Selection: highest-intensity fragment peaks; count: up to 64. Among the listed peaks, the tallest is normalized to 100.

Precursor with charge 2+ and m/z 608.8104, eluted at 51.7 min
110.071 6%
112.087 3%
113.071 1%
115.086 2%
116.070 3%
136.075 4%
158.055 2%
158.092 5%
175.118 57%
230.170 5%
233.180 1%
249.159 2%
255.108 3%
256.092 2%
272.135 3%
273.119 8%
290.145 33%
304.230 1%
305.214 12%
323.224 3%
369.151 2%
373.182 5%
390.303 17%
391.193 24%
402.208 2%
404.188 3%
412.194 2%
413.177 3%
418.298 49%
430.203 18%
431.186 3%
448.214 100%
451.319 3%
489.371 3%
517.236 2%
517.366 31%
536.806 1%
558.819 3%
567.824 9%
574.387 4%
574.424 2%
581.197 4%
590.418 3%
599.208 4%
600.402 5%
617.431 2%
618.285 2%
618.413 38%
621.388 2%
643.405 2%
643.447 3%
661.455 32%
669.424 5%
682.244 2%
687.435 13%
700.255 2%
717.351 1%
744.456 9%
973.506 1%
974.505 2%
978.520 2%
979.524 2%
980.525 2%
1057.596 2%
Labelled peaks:
imm. R-NH3	112.087
y1-NH3	158.092
y1	175.118
y2-H2O	272.135
y2-NH3	273.119
y2	290.145
whole tag	305.214
y3-H2O	373.182
a1	390.303
y3	391.193
b1	418.298
y4-H2O	430.203
y4-NH3	431.186
y4	448.214
a2	489.371
b2	517.366
y5-H2O	581.197
a3	590.418
y5	599.208
b3-H2O	600.402
b3	618.413
y6-H2O	682.244
y6	700.255
Sequence: [TMTpro]-IVTC[Trioxidation]GTDR, probability 0.90
Formula: C42[13C]7H86N12[15N]2O19S
Bonds covered: 7 of 7
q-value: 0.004
Protein: Actin-related protein 2/3 complex subunit 1B (ARPC1B, O15143)
Residues: 67-74
Species: Homo sapiens
Precursor neutral mass: 1215.606 Da
Stretches of unproven order: none

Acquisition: Sample from Homo sapiens. Proteins were subjected to digestion with trypsin. Mass spectrometer Orbitrap Exploris 480, fragmentation HCD.